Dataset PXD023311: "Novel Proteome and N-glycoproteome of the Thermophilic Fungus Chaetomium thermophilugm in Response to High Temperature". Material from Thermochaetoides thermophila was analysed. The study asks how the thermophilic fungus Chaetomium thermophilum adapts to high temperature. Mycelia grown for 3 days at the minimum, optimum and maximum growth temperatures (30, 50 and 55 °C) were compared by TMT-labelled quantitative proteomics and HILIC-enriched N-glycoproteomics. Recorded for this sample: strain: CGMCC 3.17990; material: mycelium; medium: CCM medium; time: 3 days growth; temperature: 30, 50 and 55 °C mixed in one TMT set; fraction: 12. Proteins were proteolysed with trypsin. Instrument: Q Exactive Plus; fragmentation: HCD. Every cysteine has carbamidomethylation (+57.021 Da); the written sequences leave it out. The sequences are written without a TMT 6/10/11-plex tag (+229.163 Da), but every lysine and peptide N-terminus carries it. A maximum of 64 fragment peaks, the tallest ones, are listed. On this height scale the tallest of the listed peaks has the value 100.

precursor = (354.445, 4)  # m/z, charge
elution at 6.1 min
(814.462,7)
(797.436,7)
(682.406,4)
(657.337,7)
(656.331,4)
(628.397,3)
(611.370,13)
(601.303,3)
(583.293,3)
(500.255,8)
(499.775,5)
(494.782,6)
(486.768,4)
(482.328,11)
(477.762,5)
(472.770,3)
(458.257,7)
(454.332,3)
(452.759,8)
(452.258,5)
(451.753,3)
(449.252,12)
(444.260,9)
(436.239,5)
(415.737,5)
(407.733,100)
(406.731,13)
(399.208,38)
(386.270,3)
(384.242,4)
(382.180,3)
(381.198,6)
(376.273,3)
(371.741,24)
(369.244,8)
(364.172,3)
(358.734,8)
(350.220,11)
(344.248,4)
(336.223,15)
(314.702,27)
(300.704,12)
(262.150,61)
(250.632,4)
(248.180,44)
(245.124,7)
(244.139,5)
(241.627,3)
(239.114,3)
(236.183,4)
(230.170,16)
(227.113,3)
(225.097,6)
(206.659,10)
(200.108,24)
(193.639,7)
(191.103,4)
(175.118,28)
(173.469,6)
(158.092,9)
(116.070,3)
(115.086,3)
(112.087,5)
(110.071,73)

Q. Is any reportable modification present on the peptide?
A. No reportable modification.

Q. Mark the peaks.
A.
175.118 y1
262.150 y2
399.208 y3
200.108 y3++
500.255 y4
250.632 y4++
601.303 y5
386.270 b1
193.639 b1++
628.397 b3
314.702 b3++
350.220 b4++
814.462 b5
407.733 b5++
458.257 b6++
158.092 y1-NH3
244.139 y2-H2O
245.124 y2-NH3
381.198 y3-H2O
382.180 y3-NH3
191.103 y3-H2O++
241.627 y4-H2O++
583.293 y5-H2O
482.328 b2-NH3
611.370 b3-NH3
682.406 b4-NH3
797.436 b5-NH3
449.252 b6-H2O++
499.775 b7-H2O++
225.097 internal HS
239.114 internal TH
110.071 imm(H)
112.087 imm(R-NH3)
230.170 intact tag

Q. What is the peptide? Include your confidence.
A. {"RIEADTTHSR": 0.99}

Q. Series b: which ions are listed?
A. b1, b3, b4, b5 and b6.